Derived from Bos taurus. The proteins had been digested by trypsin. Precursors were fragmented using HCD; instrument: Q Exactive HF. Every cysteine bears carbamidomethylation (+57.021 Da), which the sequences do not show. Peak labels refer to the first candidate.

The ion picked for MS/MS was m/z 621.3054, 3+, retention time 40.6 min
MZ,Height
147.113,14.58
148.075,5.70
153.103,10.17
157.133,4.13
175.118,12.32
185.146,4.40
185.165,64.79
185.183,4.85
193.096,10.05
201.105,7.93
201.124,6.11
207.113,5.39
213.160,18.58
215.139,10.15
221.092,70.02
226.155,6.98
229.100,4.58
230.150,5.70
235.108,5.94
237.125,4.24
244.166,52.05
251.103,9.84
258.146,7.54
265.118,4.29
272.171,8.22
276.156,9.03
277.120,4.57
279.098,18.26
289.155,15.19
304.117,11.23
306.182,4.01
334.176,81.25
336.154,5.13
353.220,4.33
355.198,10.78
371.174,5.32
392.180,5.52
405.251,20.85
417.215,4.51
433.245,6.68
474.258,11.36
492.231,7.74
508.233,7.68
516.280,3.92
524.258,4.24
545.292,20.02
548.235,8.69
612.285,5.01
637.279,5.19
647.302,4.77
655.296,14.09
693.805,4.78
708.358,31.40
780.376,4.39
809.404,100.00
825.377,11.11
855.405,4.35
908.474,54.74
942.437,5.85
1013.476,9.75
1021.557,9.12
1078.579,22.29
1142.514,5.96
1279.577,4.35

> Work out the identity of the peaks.
y1 +K (147.113) | y2 +E (276.156) | y4 +SE (492.231) | y5 +Y (655.296) | y7 +SL (855.405) | y8 +S (942.437) | y9 +A (1013.476) | y10 +E (1142.514) | y11 +H (1279.577) | y15 2+ (825.377) | b2 +LV (213.160) | y2-H2O (258.146) | y5-H2O (637.279) | a2 (185.165)

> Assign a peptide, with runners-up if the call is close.
LVPMAAHEASSLYSEEK
Confidence: 0.99
Further peaks fit a co-eluting peptide: YGLVTYATEPK [z=2] - b2 (221.092) | y2 (244.166) | b3 (334.176) | b4 (433.245) | y4 (474.258) | y5 (545.292) | y6 (708.358) | y7 (809.404) | y8 (908.474) | y9 (1021.557) | y10 (1078.579)